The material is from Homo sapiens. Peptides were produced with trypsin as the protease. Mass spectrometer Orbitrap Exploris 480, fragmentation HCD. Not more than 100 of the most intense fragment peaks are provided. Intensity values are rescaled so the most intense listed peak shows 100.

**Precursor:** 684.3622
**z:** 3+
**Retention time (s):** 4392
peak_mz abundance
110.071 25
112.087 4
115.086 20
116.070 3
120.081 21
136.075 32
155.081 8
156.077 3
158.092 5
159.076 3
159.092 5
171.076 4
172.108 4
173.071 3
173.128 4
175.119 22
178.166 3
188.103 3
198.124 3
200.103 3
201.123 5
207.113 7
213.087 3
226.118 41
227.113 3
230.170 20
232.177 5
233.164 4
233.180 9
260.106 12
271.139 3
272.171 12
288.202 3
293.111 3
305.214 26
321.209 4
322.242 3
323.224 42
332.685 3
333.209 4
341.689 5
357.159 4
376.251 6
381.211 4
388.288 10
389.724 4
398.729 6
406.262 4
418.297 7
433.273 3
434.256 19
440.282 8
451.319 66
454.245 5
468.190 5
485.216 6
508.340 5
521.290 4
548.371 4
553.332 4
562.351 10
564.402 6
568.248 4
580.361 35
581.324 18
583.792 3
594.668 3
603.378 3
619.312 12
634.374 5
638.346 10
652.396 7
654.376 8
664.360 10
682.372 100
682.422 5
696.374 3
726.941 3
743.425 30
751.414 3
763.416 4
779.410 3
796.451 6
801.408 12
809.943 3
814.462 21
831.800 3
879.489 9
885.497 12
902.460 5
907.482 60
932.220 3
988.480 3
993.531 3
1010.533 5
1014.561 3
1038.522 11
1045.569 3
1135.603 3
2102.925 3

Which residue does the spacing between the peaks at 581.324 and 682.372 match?
The match is threonine (T): gap 101.048, residue mass 101.048.

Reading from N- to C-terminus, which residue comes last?
Lysine (K).

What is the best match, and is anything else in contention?
(+304.21)-EFTPQMQAAYQ(+0.98)K(+304.21)
Est. probability: 99%

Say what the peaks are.
- 682.372: b3+
- 451.319: y1+
- 907.482: b5+
- 226.118: PQ internal
- 580.361: y2+
- 136.075: immonium Y
- 743.425: y3+
- 305.214: intact tag
- 120.081: immonium F
- 814.462: y4+
- 434.256: b1+
- 581.324: b2+
- 260.106: QM internal
- 885.497: y5+
- 1038.522: b6+
- 664.360: b3-H2O+
- 562.351: y2-H2O+
- 879.489: a5+
- 654.376: a3+
- 485.216: PQMQ internal
- 796.451: y4-H2O+
- 1010.533: a6+
- 406.262: a1+
- 553.332: a2+
- 172.108: QA-CO internal
- 357.159: PQM internal
- 198.124: PQ-CO internal
- 271.139: QAA internal
- 200.103: QA internal
- 293.111: YQ(+0.98) internal

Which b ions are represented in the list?
b1, b2, b3, b5 and b6.

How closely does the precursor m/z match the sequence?
Against the calculated m/z of 684.3636, the error is -2.1 ppm.

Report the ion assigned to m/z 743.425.
That peak, m/z 743.425, is y3+: the last 3 residues (YQK), charge 1+.

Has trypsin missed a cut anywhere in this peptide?
It has none.